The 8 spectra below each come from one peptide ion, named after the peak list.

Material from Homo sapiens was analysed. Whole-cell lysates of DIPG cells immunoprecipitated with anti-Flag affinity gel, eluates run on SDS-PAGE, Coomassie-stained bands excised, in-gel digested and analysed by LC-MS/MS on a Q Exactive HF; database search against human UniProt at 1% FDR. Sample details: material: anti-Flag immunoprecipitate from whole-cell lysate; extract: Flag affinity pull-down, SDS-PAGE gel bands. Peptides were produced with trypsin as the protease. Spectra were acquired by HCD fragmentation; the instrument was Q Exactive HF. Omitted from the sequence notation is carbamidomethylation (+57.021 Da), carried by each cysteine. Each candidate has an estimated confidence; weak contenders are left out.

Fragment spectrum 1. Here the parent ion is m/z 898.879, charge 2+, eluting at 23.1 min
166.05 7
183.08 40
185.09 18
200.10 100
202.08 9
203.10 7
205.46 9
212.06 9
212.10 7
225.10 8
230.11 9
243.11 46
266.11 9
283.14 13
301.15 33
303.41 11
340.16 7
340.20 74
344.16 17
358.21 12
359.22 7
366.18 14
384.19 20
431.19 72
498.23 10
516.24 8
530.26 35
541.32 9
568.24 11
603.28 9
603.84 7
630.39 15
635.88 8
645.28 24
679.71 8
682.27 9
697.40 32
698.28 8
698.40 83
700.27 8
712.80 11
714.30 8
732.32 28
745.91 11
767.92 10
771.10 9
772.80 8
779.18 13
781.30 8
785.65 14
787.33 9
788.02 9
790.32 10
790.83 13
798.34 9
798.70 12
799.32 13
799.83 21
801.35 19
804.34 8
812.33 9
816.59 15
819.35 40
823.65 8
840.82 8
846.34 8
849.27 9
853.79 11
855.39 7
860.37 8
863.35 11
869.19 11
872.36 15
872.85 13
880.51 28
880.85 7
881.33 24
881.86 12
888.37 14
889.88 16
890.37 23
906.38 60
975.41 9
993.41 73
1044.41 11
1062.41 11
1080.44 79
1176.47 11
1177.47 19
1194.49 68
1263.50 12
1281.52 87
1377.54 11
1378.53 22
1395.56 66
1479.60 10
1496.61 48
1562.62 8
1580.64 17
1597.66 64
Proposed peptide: AQTTNSNSSSSSDVSTHS
Estimated confidence: firm
Protein: CLIP-associating protein 1 (CLASP1, Q7Z460); Residues whose order the peaks leave open: H17-S18
Matched peaks: 243.11 (y2); 344.16 (y3); 431.19 (y4); 530.26 (y5); 645.28 (y6); 732.32 (y7); 819.35 (y8); 906.38 (y9); 993.41 (y10); 1080.44 (y11); 1194.49 (y12); 1281.52 (y13); 1395.56 (y14); 1496.61 (y15); 1597.66 (y16); 863.35 (y17²⁺); 200.10 (b2); 301.15 (b3); 516.24 (b5); 804.34 (b8); 225.10 (y2-H2O); 714.30 (y7-H2O); 888.37 (y9-H2O); 975.41 (y10-H2O); 1176.47 (y12-H2O); 1177.47 (y12-NH3); 1263.50 (y13-H2O); 1377.54 (y14-H2O); 1378.53 (y14-NH3); 1479.60 (y15-NH3); 1580.64 (y16-NH3); 790.32 (y16-H2O²⁺); 790.83 (y16-NH3²⁺); 183.08 (b2-NH3); 283.14 (b3-H2O); 384.19 (b4-H2O); 498.23 (b5-H2O); 787.33 (b8-NH3); 889.88 (p-H2O²⁺); 890.37 (p-NH3²⁺); 185.09 (int TT-H2O); 202.08 (int NS); 203.10 (int TT); 212.10 (int QT-H2O); 230.11 (int QT)

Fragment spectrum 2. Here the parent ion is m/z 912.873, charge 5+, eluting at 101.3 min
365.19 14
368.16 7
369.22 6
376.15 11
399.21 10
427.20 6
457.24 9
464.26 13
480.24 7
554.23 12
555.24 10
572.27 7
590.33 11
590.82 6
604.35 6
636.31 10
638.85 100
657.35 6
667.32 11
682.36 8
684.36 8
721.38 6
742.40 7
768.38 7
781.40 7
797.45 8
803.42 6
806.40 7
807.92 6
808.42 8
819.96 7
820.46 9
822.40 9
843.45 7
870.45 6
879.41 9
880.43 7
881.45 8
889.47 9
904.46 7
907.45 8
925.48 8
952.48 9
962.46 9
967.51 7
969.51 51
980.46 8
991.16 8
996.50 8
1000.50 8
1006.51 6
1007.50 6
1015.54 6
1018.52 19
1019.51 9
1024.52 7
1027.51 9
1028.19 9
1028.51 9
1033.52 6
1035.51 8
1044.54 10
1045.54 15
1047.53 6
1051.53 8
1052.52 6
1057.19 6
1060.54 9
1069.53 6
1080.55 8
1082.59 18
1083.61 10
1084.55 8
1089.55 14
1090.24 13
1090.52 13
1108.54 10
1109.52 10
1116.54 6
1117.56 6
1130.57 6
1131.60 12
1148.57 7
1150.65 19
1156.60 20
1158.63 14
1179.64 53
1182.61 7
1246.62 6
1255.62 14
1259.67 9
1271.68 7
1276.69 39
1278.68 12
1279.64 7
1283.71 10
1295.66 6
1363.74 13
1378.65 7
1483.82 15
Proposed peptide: LNHVGDWGTQFGMLIAHLQDKFPDYLTVSPPIGDLQVFYK
Estimated confidence: good
Protein: Arginine--tRNA ligase, cytoplasmic (RARS1, P54136); Residues whose order the peaks leave open: L1-H3, G5-D6, F11-D20, K21-T27, G33-D34, Q36-V37, F38-K40
Matched peaks: 457.24 (y3); 684.36 (y5); 797.45 (y6); 969.51 (y8); 1082.59 (y9); 1179.64 (y10); 590.33 (y10²⁺); 1276.69 (y11); 638.85 (y11²⁺); 1363.74 (y12); 682.36 (y12²⁺); 365.19 (b3); 464.26 (b4); 636.31 (b6); 822.40 (b7); 879.41 (b8); 980.46 (b9); 1108.54 (b10); 1117.56 (b20²⁺); 1033.52 (b27³⁺); 952.48 (y8-NH3); 1259.67 (y11-NH3); 962.46 (b9-H2O); 1090.52 (b10-H2O); 1051.53 (b19-NH3²⁺); 1246.62 (b22-NH3²⁺); 376.15 (int PDY); 480.24 (int PPIGD)

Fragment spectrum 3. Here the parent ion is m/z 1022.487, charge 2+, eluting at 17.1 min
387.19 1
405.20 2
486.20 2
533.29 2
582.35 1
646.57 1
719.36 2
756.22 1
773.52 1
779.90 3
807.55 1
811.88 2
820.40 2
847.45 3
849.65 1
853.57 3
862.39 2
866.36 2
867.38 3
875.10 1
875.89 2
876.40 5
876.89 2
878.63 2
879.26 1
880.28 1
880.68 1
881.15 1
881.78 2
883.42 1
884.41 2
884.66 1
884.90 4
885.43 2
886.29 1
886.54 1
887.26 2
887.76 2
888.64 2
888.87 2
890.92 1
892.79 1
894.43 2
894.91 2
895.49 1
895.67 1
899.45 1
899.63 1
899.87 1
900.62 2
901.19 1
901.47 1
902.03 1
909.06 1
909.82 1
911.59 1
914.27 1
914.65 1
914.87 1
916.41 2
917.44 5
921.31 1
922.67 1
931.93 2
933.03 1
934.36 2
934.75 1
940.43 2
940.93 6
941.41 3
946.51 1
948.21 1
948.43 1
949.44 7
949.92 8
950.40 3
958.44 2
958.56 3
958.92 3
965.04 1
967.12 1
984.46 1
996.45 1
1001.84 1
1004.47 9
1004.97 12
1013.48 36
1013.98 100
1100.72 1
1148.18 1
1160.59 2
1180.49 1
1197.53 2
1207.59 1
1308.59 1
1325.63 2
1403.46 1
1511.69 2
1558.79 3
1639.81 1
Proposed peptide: QQNDQNRPSEKGEKEEK
Estimated confidence: firm
Protein: Nuclear speckle splicing regulatory protein 1 (NSRP1, Q9H0G5); Residues whose order the peaks leave open: N3-D4, Q5-R7, P8-E10, G12-E13
Matched peaks: 405.20 (y3); 533.29 (y4); 719.36 (y6); 847.45 (y7); 1160.59 (y10); 1558.79 (y13); 779.90 (y13²⁺); 894.43 (y15²⁺); 486.20 (b4); 1197.53 (b10); 1325.63 (b11); 1511.69 (b13); 1639.81 (b14); 820.40 (b14²⁺); 949.44 (b16²⁺); 387.19 (y3-H2O); 885.43 (y15-H2O²⁺); 867.38 (b7-NH3); 1180.49 (b10-NH3); 1308.59 (b11-NH3); 811.88 (b14-NH3²⁺); 876.40 (b15-NH3²⁺); 940.43 (b16-H2O²⁺); 940.93 (b16-NH3²⁺); 1013.48 (p-H2O²⁺); 1013.98 (p-NH3²⁺)

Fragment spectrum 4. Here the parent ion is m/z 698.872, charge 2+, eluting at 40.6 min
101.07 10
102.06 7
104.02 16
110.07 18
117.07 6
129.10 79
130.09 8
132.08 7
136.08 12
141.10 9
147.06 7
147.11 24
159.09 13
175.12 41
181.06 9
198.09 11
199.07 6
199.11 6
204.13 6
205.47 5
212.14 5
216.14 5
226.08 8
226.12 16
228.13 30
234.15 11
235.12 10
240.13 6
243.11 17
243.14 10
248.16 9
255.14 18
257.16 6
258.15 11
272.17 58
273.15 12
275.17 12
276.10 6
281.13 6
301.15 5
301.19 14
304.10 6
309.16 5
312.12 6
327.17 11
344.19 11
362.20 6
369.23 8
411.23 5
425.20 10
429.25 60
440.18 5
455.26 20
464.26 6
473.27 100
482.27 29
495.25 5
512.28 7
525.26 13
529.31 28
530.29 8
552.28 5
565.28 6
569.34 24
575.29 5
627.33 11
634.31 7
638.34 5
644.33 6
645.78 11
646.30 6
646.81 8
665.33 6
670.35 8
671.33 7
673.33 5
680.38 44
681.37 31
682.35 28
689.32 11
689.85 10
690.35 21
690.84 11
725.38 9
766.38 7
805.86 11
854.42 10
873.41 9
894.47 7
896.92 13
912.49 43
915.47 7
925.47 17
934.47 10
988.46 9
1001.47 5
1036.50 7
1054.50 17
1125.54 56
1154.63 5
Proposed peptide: NQNKPFSVPHTK
Estimated confidence: good
Protein: Transcriptional adapter 3 (TADA3, O75528); Residues whose order the peaks leave open: N1-Q2, N3-K4, P5-V8, P9-H10
Matched peaks: 147.11 (y1); 248.16 (y2); 482.27 (y4); 912.49 (y8); 1154.63 (y10); 243.11 (b2); 915.47 (b8); 575.29 (b10²⁺); 129.10 (y1-H2O); 130.09 (y1-NH3); 464.26 (y4-H2O); 894.47 (y8-H2O); 512.28 (y9-NH3²⁺); 226.08 (b2-NH3); 565.28 (b5-NH3); 101.07 (immonium Q); 110.07 (immonium H)

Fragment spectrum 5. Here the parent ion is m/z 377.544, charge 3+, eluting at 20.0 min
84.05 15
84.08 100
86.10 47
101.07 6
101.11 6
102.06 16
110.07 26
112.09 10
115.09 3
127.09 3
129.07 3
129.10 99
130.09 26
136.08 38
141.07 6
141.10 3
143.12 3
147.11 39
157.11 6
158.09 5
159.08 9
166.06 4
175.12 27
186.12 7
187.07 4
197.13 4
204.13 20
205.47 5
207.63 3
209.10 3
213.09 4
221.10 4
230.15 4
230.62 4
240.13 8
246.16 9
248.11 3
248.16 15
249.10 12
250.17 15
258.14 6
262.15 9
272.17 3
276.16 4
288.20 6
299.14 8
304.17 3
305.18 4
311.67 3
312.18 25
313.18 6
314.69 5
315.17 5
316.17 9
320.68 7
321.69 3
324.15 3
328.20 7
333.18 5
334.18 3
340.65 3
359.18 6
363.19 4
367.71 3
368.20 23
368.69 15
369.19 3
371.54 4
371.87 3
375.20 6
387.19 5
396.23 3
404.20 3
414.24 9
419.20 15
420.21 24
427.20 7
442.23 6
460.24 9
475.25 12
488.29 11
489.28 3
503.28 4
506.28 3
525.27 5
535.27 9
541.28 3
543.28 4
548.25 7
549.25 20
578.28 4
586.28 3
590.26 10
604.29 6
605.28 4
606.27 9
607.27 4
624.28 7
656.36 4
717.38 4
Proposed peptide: RKELEAQEK
Estimated confidence: firm
Protein: Pescadillo homolog (PES1, O00541); Residues whose order the peaks leave open: R1-E3, A6-Q7
Matched peaks: 147.11 (y1); 276.16 (y2); 475.25 (y4); 604.29 (y5); 717.38 (y6); 414.24 (b3); 207.63 (b3²⁺); 129.10 (y1-H2O); 130.09 (y1-NH3); 258.14 (y2-H2O); 387.19 (y3-NH3); 586.28 (y5-H2O); 396.23 (b3-H2O); 371.54 (p-H2O³⁺); 371.87 (p-NH3³⁺); 84.05 (immonium E-H2O); 84.08 (immonium K-NH3); 86.10 (immonium L/I); 101.07 (immonium Q); 101.11 (immonium K); 102.06 (immonium E); 112.09 (immonium R-NH3)

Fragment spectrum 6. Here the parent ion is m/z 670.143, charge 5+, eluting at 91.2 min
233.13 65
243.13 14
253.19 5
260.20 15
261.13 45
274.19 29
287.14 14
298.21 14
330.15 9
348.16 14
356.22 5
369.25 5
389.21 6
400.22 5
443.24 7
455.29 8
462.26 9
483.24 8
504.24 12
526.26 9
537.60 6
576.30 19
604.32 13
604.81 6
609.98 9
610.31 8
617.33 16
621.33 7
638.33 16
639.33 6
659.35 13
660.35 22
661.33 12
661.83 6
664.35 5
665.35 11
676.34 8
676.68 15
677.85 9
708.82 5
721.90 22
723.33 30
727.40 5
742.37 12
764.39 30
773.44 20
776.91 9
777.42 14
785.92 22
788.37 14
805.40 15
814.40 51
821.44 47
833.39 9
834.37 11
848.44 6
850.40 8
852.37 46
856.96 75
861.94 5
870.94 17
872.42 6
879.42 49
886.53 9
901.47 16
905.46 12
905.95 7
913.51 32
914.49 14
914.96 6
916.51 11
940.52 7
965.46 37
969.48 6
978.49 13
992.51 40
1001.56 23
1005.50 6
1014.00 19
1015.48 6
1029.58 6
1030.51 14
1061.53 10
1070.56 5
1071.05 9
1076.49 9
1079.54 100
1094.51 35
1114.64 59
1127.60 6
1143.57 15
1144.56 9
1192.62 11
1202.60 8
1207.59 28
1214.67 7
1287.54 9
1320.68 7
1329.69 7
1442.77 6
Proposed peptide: IVKPNGEKPDEFESGISQALLELEM[Oxidation]NSDLK
Estimated confidence: firm
Protein: Small ribosomal subunit protein eS7 (RPS7, P62081); Residues whose order the peaks leave open: I1-E11, S14-G15, S27-D28, L29-K30
Matched peaks: 260.20 (y2); 462.26 (y4); 576.30 (y5); 723.33 (y6); 852.37 (y7); 965.46 (y8); 483.24 (y8²⁺); 1094.51 (y9); 1207.59 (y10); 1320.68 (y11); 604.32 (b11²⁺); 677.85 (b12²⁺); 742.37 (b13²⁺); 814.40 (b15²⁺); 870.94 (b16²⁺); 609.98 (b17³⁺); 978.49 (b18²⁺); 1014.00 (b19²⁺); 676.34 (b19³⁺); 1070.56 (b20²⁺); 834.37 (y7-H2O); 901.47 (y8-CH4SO); 1030.51 (y9-CH4SO); 1076.49 (y9-H2O); 805.40 (b15-H2O²⁺); 861.94 (b16-H2O²⁺); 905.46 (b17-H2O²⁺); 905.95 (b17-NH3²⁺); 969.48 (b18-H2O²⁺); 1005.50 (b19-NH3²⁺); 1061.53 (b20-H2O²⁺); 287.14 (int SQA); 298.21 (int ALL); 356.22 (int LLE); 400.22 (int ISQA); 526.26 (int PNGEK); 676.68 (b19³⁺+i)

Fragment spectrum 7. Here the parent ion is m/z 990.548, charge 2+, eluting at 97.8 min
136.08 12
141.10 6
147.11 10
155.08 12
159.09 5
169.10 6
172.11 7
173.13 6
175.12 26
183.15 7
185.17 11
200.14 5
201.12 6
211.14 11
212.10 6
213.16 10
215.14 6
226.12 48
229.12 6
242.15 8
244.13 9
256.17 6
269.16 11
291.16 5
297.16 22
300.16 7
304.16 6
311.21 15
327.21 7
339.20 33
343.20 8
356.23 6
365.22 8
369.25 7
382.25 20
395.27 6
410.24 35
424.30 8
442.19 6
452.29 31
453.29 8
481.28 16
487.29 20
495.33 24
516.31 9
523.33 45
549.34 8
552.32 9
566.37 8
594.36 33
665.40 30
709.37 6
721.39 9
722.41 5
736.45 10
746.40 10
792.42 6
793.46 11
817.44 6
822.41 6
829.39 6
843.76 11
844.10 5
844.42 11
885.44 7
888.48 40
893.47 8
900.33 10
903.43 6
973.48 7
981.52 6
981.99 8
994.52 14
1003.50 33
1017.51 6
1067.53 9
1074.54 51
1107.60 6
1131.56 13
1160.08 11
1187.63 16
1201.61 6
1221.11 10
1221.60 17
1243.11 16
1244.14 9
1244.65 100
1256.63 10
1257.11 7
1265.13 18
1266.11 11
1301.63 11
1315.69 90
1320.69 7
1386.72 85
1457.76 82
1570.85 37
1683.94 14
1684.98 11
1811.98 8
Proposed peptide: APGALLAAAGLADAATEIVER
Estimated confidence: firm
Protein: Vacuolar protein sorting-associated protein 51 homolog (VPS51, Q9UID3); Residues whose order the peaks leave open: A1-P2, T16-E17, I18-V19
Matched peaks: 175.12 (y1); 304.16 (y2); 516.31 (y4); 746.40 (y6); 817.44 (y7); 888.48 (y8); 1003.50 (y9); 1074.54 (y10); 1187.63 (y11); 1244.65 (y12); 1315.69 (y13); 1386.72 (y14); 1457.76 (y15); 1570.85 (y16); 1683.94 (y17); 1811.98 (y19); 169.10 (b2); 226.12 (b3); 297.16 (b4); 410.24 (b5); 523.33 (b6); 594.36 (b7); 665.40 (b8); 736.45 (b9); 793.46 (b10); 141.10 (a2); 269.16 (a4); 382.25 (a5); 495.33 (a6); 566.37 (a7); 155.08 (int PG); 185.17 (int IV-CO); 201.12 (int VE-CO); 213.16 (int IV); 229.12 (int VE); 242.15 (int GAL); 244.13 (int AAT); 256.17 (int LAA); 300.16 (int LAD); 339.20 (int PGAL); 369.25 (int ALLA); 452.29 (int PGALL)

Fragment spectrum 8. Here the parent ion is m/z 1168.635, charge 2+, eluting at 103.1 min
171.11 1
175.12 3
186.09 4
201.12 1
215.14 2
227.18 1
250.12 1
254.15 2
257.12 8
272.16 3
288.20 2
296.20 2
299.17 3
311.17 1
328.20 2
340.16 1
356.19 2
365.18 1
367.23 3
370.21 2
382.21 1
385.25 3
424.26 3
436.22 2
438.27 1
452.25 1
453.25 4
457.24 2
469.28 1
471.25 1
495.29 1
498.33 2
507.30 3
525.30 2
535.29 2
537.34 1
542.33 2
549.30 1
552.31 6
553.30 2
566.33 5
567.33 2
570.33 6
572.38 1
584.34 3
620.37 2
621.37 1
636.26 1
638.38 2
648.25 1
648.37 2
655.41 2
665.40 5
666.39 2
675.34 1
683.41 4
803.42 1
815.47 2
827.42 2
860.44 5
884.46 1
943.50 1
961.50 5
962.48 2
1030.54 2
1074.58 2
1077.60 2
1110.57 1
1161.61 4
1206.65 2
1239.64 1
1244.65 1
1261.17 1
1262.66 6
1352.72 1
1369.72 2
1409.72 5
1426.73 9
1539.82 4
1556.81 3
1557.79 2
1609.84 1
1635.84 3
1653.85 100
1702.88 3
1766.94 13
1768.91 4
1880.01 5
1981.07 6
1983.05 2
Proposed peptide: GQAVTLLPFFTSLTGGSLEELR
Estimated confidence: firm
Protein: DNA-dependent protein kinase catalytic subunit (PRKDC, P78527); Residues whose order the peaks leave open: G1-Q2, F10-T11, G16-E20
Matched peaks: 175.12 (y1); 288.20 (y2); 803.42 (y7); 860.44 (y8); 961.50 (y9); 1161.61 (y11); 1409.72 (y13); 1556.81 (y14); 1653.85 (y15); 827.42 (y15²⁺); 1766.94 (y16); 1880.01 (y17); 1981.07 (y18); 186.09 (b2); 257.12 (b3); 356.19 (b4); 457.24 (b5); 570.33 (b6); 683.41 (b7); 1262.66 (b12); 943.50 (y9-H2O); 1635.84 (y15-H2O); 552.31 (b6-H2O); 553.30 (b6-NH3); 665.40 (b7-H2O); 666.39 (b7-NH3); 328.20 (a4); 542.33 (a6); 655.41 (a7); 171.11 (int AV); 201.12 (int VT); 215.14 (int TL); 227.18 (int LL); 254.15 (int AVT-H2O); 272.16 (int AVT); 299.17 (int QAV); 385.25 (int AVTL)